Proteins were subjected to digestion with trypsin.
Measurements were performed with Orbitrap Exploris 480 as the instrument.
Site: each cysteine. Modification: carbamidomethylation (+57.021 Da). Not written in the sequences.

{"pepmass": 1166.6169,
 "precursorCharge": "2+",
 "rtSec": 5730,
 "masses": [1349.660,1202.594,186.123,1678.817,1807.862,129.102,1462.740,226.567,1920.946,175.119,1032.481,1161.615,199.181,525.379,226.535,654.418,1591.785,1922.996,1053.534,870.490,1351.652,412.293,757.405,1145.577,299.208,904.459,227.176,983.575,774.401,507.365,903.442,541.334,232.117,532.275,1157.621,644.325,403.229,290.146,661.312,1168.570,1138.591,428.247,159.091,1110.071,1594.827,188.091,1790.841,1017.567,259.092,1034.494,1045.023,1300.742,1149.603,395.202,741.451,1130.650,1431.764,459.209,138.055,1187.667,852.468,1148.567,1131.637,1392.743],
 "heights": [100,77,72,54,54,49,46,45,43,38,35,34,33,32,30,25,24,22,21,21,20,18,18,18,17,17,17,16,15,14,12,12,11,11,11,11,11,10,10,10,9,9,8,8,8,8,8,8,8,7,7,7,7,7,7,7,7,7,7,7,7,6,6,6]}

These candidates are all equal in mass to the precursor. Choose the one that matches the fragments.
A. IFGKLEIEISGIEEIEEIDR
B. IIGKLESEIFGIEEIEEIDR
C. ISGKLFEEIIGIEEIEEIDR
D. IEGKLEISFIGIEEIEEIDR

The answer is IIGKLESEIFGIEEIEEIDR, option B.

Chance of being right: 99%
Matched peaks:
y1 175.119
int. GK 186.123
a2 199.181
b2 227.176
int. EE 259.092
y2 290.146
int. IGK 299.208
y3 403.229
b4 412.293
int. LESE 459.209
b5-H2O 507.365
b5 525.379
y4 532.275
b6 654.418
y5 661.312
b7 741.451
y6 774.401
b8 870.490
y7 903.442
b9 983.575
y8 1032.481
y18-NH3^2 1045.023
y18^2 1053.534
y19^2 1110.071
b10 1130.650
y9 1145.577
parent-H2O^2 1157.621
b11 1187.667
y10 1202.594
b12 1300.742
y11 1349.660
y12 1462.740
y13 1591.785
y14 1678.817
y15-NH3 1790.841
y15 1807.862
y16 1920.946